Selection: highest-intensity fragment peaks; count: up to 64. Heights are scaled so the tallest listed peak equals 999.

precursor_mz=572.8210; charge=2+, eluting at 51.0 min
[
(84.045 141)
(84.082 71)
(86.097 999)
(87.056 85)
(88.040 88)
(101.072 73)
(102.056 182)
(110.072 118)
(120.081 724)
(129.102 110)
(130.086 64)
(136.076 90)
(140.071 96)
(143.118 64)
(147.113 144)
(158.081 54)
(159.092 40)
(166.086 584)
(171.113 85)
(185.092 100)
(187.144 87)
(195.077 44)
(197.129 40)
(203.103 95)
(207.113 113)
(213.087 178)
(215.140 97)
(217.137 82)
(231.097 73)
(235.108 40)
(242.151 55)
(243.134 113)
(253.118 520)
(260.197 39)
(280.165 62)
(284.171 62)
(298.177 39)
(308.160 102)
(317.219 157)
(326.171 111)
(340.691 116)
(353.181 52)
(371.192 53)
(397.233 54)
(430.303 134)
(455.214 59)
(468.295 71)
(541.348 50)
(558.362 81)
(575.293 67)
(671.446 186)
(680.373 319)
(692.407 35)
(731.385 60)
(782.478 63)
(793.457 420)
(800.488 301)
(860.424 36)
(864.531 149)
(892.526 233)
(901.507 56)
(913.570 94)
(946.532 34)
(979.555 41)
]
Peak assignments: {"imm. L/I": 86.10, "imm. D": 88.04, "imm. F": 120.08, "y1": 166.09, "a2": 171.11, "int(PD-CO)": 185.09, "int(PD)": 213.09, "y2-H2O": 235.11, "y2": 253.12, "int(PDL)": 326.17, "b6++": 340.69, "b7++": 397.23, "b4": 468.30, "b6": 680.37, "int(PIRPDL)": 692.41, "b7": 793.46, "a8": 864.53, "b8": 892.53, "y8": 946.53, "b9": 979.56}
Peptide: TPIRPDLVSF - 0.99
Modified residues: none
Monoisotopic mass: 1143.6288 Da
Precursor neutral mass: 1143.627 Da
Peptide ends: one end was not made by the enzyme
Order not shown by the fragments: T1-P2, I3-R4, P5-D6

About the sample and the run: Protein digestion was performed with trypsin. Fragmentation type: HCD.